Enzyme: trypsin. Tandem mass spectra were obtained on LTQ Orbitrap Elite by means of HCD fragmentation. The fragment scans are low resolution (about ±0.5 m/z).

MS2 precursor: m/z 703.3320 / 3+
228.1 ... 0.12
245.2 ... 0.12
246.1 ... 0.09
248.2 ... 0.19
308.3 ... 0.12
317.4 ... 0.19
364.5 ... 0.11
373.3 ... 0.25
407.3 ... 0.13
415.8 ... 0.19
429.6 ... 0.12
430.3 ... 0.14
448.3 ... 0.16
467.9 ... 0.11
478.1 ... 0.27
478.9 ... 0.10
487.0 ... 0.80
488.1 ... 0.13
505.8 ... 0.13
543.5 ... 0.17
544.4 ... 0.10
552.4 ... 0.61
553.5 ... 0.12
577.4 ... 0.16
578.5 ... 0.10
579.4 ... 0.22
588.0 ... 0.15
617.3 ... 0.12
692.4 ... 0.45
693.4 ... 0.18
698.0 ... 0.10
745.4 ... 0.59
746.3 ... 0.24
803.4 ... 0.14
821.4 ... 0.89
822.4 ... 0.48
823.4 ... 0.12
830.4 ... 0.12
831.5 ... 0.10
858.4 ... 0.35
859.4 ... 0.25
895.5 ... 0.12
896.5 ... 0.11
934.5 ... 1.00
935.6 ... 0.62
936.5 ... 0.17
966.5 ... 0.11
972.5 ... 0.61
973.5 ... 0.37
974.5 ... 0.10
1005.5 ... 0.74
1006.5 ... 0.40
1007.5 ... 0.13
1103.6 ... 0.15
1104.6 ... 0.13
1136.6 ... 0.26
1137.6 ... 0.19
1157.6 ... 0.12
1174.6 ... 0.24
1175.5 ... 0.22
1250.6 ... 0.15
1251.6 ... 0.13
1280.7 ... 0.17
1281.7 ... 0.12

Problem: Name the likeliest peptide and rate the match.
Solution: TDRDEQINMALEDESLTK
Assignment confidence: high, 99%

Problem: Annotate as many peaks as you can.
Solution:
248.2,y_2
448.3,y_4
577.4,y_5
692.4,y_6
821.4,y_7
934.5,y_8
467.9,y_8 2+
1005.5,y_9
1136.6,y_10
1250.6,y_11
373.3,b_3
617.3,b_5
745.4,b_6
858.4,b_7
972.5,b_8
487.0,b_8 2+
1103.6,b_9
552.4,b_9 2+
1174.6,b_10
588.0,b_10 2+
803.4,y_7-H2O
543.5,b_9-H2O 2+
830.4,a_7
693.4,y_6 M+1
746.3,b_6 M+1
822.4,y_7 M+1
935.6,y_8 M+1
973.5,b_8 M+1
1006.5,y_9 M+1
1104.6,b_9 M+1
1137.6,y_10 M+1
1175.5,b_10 M+1
1251.6,y_11 M+1

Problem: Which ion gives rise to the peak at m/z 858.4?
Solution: m/z 858.4 corresponds to b_7, i.e. the first 7 residues (TDRDEQI), charge 1+.

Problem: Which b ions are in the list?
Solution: b3, b5, b6, b7, b8, b9 and b10.

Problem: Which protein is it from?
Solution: Transcription antitermination protein NusB (nusB, B8I3B0, Ruminiclostridium cellulolyticum), residues 22 to 39.